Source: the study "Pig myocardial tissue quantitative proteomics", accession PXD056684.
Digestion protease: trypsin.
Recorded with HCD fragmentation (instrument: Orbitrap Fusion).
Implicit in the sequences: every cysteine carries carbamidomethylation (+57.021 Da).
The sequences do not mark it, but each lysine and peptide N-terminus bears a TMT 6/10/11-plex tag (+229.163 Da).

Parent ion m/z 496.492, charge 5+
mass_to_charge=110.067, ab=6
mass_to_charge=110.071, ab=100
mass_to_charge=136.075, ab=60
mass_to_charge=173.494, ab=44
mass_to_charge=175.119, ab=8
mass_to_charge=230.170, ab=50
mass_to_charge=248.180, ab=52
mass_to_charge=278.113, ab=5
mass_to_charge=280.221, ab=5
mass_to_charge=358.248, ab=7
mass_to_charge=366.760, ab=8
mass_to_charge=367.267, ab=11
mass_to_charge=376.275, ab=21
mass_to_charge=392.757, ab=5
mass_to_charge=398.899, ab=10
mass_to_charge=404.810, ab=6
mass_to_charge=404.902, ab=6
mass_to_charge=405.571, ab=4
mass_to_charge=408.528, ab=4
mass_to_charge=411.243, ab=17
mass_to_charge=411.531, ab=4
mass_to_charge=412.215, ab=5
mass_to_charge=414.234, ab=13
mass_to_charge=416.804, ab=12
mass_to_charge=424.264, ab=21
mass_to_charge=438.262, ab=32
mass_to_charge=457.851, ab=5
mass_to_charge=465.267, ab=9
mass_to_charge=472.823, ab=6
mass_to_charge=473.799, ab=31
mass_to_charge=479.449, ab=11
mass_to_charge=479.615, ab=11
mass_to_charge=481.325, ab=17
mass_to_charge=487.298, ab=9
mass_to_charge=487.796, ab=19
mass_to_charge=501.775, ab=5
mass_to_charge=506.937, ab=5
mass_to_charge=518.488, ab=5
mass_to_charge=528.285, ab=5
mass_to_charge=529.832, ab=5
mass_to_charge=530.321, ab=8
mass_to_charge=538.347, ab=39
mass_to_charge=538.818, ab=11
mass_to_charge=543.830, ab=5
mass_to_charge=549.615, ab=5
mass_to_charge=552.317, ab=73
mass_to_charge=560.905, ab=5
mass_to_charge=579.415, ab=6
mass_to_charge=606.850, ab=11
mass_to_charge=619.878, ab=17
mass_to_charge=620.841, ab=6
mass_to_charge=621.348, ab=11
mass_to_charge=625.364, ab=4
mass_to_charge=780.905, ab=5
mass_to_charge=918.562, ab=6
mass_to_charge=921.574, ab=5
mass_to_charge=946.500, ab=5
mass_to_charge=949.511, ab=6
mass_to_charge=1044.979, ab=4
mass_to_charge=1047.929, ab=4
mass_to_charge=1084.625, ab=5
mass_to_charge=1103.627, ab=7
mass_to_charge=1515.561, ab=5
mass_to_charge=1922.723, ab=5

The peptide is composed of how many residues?
Its length is 12 residues.

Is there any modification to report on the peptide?
No modifications to list.

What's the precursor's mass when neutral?
It is 2477.424 Da, since (m/z − 1.00728) × 5 gives that value.

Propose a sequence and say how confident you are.
KQCVEHYNEVKK
Match confidence: 0.99

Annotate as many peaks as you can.
y1 at 376.275, y2++ at 367.267, y3++ at 416.804, y4++ at 481.325, y5++ at 538.347, y6++ at 619.878, y11++ at 946.500, b2++ at 358.248, b3++ at 438.262, b4++ at 487.796, b5 at 1103.627, b5++ at 552.317, b6++ at 620.841, b6+++ at 414.234, b9+++ at 549.615, y5-NH3++ at 529.832, int. YN at 278.113, imm H at 110.071, imm Y at 136.075, intact tag at 230.170

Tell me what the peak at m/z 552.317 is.
For m/z 552.317, the assignment is b5++: the first 5 residues (KQCVE), charge 2+.